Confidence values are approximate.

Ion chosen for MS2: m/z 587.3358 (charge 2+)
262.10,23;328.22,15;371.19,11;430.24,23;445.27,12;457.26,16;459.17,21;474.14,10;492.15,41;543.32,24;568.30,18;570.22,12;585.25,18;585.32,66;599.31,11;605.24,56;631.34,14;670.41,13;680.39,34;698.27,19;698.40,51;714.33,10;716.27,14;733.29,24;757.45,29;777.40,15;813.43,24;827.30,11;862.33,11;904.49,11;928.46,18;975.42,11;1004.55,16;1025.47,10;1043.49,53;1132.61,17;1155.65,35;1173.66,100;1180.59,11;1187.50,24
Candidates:
- LGVM(+15.99)TLLPASR (highly likely)
Elemental formula: C51H92N14O15S
Share of listed intensity explained: 21%
Bonds covered: 4 of 10
Source protein: Protein tyrosine phosphatase, receptor type, f polypeptide (PTPRF),-interacting protein (liprin), alpha 1 (Ppfia1, S4R1D4)
Neutral mass: 1172.657 Da
Identified fragments: 430.24 -> y4, 543.32 -> y5, 631.34 -> b6, 757.45 -> y7, 904.49 -> y8, 1173.66 -> precursor

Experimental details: The sample material stems from Mus musculus. For digestion, trypsin was used. Recorded on timsTOF Pro 2. Fragments with a clear isotope pattern were recalculated as singly charged ions.